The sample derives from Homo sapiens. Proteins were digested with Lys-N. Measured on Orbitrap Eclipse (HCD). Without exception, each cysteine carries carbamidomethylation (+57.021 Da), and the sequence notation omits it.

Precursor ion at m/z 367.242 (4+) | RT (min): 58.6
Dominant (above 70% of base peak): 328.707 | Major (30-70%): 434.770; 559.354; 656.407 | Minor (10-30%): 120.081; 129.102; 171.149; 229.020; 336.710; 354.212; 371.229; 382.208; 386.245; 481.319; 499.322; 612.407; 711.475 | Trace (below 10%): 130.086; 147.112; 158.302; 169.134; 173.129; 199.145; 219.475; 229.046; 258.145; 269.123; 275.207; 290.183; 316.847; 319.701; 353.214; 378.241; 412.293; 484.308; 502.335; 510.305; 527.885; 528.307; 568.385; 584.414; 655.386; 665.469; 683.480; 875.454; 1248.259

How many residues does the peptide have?
15 residues in total.

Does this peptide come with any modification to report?
None to report.

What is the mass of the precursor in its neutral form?
The neutral mass is 1464.939 Da, from (m/z − 1.00728) × 4.

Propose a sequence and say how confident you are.
1) KLGLSLVVPGGGIKK	high, 99%

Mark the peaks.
{"129.10": "y1-H2O", "130.09": "y1-NH3", "147.11": "y1", "171.15": "internal VV-CO", "199.15": "internal VV", "219.48": "y7^3", "258.15": "internal GLS", "269.12": "internal PGGG", "275.21": "y2", "328.71": "y7^2", "371.23": "internal LGLS", "378.24": "y8^2", "382.21": "internal PGGGI", "412.29": "b4", "499.32": "b5", "502.34": "y5", "510.31": "internal PGGGIK", "559.35": "y6", "584.41": "a6", "612.41": "b6", "656.41": "y7", "683.48": "a7", "711.48": "b7"}

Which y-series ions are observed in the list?
y1, y2, y5, y6, y7 and y8.

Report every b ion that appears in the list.
b4, b5, b6 and b7.

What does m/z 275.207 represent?
Identity of m/z 275.207: y2 - the last 2 residues (KK), charge 1+.

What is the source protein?
Gamma-soluble NSF attachment protein (NAPG, Q99747), residues 268 to 282.